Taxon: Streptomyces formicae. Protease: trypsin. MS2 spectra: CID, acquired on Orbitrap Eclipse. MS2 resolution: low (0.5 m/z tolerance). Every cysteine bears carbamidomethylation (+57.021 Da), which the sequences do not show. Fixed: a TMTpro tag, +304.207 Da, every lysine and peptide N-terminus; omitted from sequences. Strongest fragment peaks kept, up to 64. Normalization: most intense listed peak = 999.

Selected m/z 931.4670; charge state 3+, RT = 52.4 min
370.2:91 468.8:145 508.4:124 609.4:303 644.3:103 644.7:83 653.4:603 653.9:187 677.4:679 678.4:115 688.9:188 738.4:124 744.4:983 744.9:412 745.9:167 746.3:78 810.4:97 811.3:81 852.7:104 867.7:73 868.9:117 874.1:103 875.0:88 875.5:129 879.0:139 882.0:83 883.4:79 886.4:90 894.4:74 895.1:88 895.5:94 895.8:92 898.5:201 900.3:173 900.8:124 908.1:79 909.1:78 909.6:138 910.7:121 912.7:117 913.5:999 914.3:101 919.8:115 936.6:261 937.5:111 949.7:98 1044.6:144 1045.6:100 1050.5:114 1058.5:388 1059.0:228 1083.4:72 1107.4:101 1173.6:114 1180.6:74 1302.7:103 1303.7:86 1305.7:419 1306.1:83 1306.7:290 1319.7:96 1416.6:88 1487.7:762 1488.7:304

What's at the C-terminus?
K, lysine.

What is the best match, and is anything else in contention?
- DEGAPGNVEENAPTGNPTETGK | 0.99

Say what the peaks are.
508.4 [y2 +GK] | 609.4 [y3 +T] | 738.4 [y4 +E] | 936.6 [y6 +PT] | 468.8 [y6²⁺] | 1050.5 [y7 +N] | 1305.7 [y10 +PTG] | 653.4 [y10²⁺] | 688.9 [y11²⁺ +A] | 810.4 [y13²⁺ +EN] | 1058.5 [y18²⁺] | 677.4 [b4] | 1044.6 [b8] | 1173.6 [b9 +E] | 1302.7 [b10 +E] | 1416.6 [b11 +N] | 1487.7 [b12 +A] | 744.4 [b12²⁺] | 1083.4 [b19-H2O²⁺] | 678.4 [b4 isotope] | 937.5 [y6 isotope] | 1045.6 [b8 isotope] | 1303.7 [b10 isotope] | 1488.7 [b12 isotope]

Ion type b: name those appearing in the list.
b4, b8, b9, b10, b11 and b12.

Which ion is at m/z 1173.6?
The ion observed at m/z 1173.6 is b9. It represents the first 9 residues (DEGAPGNVE), charge 1+.